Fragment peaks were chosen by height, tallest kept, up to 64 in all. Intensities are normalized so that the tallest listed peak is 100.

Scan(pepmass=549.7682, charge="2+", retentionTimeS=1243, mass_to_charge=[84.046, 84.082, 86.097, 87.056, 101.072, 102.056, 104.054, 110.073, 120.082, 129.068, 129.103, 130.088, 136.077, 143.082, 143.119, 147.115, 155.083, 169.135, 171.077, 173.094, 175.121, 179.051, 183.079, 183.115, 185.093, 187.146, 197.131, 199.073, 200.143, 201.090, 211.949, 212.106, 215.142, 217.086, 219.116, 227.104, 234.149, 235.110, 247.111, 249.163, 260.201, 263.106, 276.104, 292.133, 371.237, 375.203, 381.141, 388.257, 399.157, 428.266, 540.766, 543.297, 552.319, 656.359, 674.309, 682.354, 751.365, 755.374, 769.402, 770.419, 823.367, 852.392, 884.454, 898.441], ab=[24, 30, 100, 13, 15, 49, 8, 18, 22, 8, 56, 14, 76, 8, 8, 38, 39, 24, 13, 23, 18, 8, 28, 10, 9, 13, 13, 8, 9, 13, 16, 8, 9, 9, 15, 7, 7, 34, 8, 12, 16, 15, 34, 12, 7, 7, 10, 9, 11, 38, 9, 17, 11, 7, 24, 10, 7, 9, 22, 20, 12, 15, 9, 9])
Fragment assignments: y1 +K at 147.115; y2 +I at 260.201; y3 +Q at 388.257; y5 +MY at 682.354; y6 +S at 769.402; y7 +E at 898.441; b2 +EA at 201.090; y1-H2O at 129.103; y1-NH3 at 130.088; y3-NH3 at 371.237; b2-H2O at 183.079; b4-H2O at 399.157; a1 at 102.056; a2 at 173.094; parent-H2O++ at 540.766; imm E-H2O at 84.046; imm K-NH3 at 84.082; imm L/I at 86.097; imm Q at 101.072; imm M at 104.054; imm Y at 136.077
ID: EAESMYQIK
Probability: 0.99
Alternative assignments: none
Elemental formula: C47H75N11O17S
Calculated monoisotopic mass: 1097.5063 Da
Precursor error: +14.1 ppm
Matched intensity: 48%
Backbone bonds with an ion: 6 of 8
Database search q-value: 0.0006
From protein: Keratin, type II cytoskeletal 8 (KRT8, P05787)
Position in protein: 277-285
Organism: Homo sapiens

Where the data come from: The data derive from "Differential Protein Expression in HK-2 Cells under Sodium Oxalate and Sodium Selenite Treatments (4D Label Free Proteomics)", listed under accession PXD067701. Species of origin: Homo sapiens. Enzyme used for proteolysis: trypsin. Data were collected with HCD fragmentation on Q Exactive.